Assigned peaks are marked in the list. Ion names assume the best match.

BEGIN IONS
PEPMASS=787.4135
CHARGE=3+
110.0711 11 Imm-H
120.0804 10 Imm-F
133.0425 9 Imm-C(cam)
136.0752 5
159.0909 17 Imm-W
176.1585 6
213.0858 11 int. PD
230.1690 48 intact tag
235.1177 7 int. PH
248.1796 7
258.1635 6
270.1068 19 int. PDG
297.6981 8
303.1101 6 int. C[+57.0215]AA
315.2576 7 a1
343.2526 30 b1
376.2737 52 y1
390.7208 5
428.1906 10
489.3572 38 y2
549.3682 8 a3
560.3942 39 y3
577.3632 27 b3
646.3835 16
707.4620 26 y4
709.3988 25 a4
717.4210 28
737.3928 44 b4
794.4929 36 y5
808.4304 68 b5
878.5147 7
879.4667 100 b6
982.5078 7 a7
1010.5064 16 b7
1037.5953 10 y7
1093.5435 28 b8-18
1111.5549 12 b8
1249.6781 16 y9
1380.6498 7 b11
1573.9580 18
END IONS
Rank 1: [+229.1629]-LPHC[+57.0215]AAMTPDGWSFALK[+229.1629], firm, 99%
Mods: a TMT 6/10/11-plex tag on the N-terminus, carbamidomethylation on C4 and a TMT 6/10/11-plex tag on K17
Formula: C102[13C]8H168N24[15N]2O27S2
Monoisotopic mass: 2359.2223 Da
Precursor error: -1.5 ppm
Organism: Nematostella vectensis
Observed mass: 2359.219 Da
Residues whose order the peaks leave open: P2-H3, P9-D10

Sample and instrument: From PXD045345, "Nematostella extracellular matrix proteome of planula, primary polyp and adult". Organism of origin: Nematostella vectensis. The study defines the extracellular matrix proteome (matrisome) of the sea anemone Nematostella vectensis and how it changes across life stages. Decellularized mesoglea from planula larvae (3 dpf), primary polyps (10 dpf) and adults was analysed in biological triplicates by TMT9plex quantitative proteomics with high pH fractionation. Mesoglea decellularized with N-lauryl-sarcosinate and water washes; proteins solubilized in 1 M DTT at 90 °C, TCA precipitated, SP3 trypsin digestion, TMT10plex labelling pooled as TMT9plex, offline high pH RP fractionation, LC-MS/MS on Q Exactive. Sample conditions: material: decellularized mesoglea (extracellular matrix). Protease used: trypsin. Tandem mass spectra were obtained on Q Exactive.